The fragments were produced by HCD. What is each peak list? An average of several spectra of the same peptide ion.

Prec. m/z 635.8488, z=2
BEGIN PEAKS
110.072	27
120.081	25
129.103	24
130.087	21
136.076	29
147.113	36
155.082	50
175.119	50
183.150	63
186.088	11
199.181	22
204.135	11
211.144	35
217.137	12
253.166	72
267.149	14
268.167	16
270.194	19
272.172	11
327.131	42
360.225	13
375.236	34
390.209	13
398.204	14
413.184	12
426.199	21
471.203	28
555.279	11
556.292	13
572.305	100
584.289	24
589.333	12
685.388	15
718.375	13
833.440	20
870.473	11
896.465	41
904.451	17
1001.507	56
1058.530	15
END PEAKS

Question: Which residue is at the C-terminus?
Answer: R, that is, arginine.

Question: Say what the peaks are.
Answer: 175.119 [y1], 253.166 [b2-NH3], 270.194 [b2], 375.236 [y3], 413.184 [internal PWE], 572.305 [y5-NH3], 589.333 [y5], 718.375 [y6], 896.465 [b7], 904.451 [y7], 1001.507 [y8]

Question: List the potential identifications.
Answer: LRPWEVDISR
Match confidence: 0.99
Runners-up: none close

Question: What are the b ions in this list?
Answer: b2 and b7.

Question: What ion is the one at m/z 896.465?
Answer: The identity of the m/z 896.465 peak is b7: the first 7 residues (LRPWEVD), charge 1+.

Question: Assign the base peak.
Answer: What appears at m/z 572.305 is y5-NH3, namely the last 5 residues (VDISR), charge 1+ after loss of ammonia.